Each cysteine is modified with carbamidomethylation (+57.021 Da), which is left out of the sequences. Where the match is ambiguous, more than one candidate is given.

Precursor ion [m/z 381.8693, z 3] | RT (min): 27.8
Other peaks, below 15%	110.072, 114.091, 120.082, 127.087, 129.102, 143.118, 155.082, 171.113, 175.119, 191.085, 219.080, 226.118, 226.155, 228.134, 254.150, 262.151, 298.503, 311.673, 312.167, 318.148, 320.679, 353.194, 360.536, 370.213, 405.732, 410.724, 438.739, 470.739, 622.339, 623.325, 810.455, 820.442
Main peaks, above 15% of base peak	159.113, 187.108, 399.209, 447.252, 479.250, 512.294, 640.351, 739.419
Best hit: SVM(ox)AVQLHSR (prob. 0.99)
Modifications: oxidation on M3
Molecular formula: C47H82N16O15S
Cleavages seen: 8 of 9
Residues the ladder does not order: S1-V2
Identified fragments: imm. H = 110.072, int(AV-CO) = 143.118, a2 = 159.113, int(AV) = 171.113, y1 = 175.119, b2 = 187.108, int(M(ox)A-CO) = 191.085, int(M(ox)A) = 219.080, int(VQ) = 228.134, y2 = 262.151, y5-H2O²⁺ = 311.673, y5-NH3²⁺ = 312.167, int(VM(ox)A) = 318.148, y5²⁺ = 320.679, precursor-CH4SO³⁺ = 360.536, y6²⁺ = 370.213, y3 = 399.209, y7²⁺ = 405.732, y8-CH4SO²⁺ = 447.252, y8-NH3²⁺ = 470.739, y8²⁺ = 479.250, y4 = 512.294, y5-H2O = 622.339, y5-NH3 = 623.325, y5 = 640.351, y6 = 739.419, y7 = 810.455

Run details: The sample derives from Homo sapiens. The digestion used trypsin. The method of fragmentation was HCD.